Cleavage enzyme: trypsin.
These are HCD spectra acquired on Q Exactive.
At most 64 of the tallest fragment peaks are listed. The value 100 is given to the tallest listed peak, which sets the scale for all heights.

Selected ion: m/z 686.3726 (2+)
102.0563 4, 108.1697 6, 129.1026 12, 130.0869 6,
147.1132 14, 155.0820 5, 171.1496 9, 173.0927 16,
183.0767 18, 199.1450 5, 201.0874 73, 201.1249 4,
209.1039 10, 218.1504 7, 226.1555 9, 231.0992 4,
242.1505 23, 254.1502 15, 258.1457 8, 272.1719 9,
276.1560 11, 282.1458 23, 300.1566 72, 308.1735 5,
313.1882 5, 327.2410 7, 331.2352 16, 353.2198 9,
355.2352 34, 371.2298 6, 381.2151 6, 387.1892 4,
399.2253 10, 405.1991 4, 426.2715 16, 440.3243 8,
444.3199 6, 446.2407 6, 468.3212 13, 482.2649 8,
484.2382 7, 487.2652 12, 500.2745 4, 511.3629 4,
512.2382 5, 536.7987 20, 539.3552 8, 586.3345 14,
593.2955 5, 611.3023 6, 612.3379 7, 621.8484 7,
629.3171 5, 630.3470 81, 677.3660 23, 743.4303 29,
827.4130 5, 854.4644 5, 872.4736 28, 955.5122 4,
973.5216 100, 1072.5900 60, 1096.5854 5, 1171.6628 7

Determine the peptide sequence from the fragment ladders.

Neutral mass 1370.731 Da (precursor m/z 686.3726, 2+).

y ions in order from the C-terminus, measured from water plus a proton (19.018):
y1 147.1132: +128.0954 = K
y2 276.1560: +129.0428 = E
y3 405.1991: +129.0431 = E
y5 630.3470: +225.1479 = a gap that could be K + P
y6 743.4303: +113.0833 = L/I
y7 872.4736: +129.0433 = E
y8 973.5216: +101.0480 = T
y9 1072.5900: +99.0684 = V
y10 1171.6628: +99.0728 = V
The whole peptide (MH+) lies 200.08 above the last y ion, matching a gap that could be A + E

With a proton (1.007) as the starting point, the b ladder from the N-terminus reads:
b2 201.0874: +200.0801 = a gap that could be A + E
b3 300.1566: +99.0692 = V
b4 399.2253: +99.0687 = V
b5 500.2745: +101.0492 = T
b6 629.3171: +129.0426 = E
b? 1096.5854: +467.2683 = a gap that this step does not resolve
The whole peptide (MH+ - H2O) lies 257.14 above the last b ion, matching a gap that could be E + K, or R + T

The steps fix {200.0801}VVTEL{225.1479}EEK, where a mass stands for residues that they leave open. Mass does not tell L from I, so L stands for either.

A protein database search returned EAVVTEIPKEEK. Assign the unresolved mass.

200.0801 Da is EA, whose residues add up to 200.080.
225.1479 Da is PK, whose residues add up to 225.148.
Peptide mass: 1370.729 Da (calculated).

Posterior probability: 99%
Peak identities: a1 (102.0563) | y1-H2O (129.1026) | y1-NH3 (130.0869) | y1 (147.1132) | internal VV-CO (171.1496) | a2 (173.0927) | b2-H2O (183.0767) | internal VV (199.1450) | b2 (201.0874) | internal VT (201.1249) | internal PK (226.1555) | internal TE (231.0992) | y2-H2O (258.1457) | y2 (276.1560) | b3-H2O (282.1458) | b3 (300.1566) | a4 (371.2298) | b4-H2O (381.2151) | y3-H2O (387.1892) | b4 (399.2253) | y3 (405.1991) | b5-H2O (482.2649) | internal PKEE (484.2382) | y8++ (487.2652) | b5 (500.2745) | y9++ (536.7987) | y10++ (586.3345) | b6-H2O (611.3023) | y5-H2O (612.3379) | y11++ (621.8484) | b6 (629.3171) | y5 (630.3470) | p-H2O++ (677.3660) | y6 (743.4303) | y7-H2O (854.4644) | y7 (872.4736) | y8-H2O (955.5122) | y8 (973.5216) | y9 (1072.5900) | b10 (1096.5854) | y10 (1171.6628)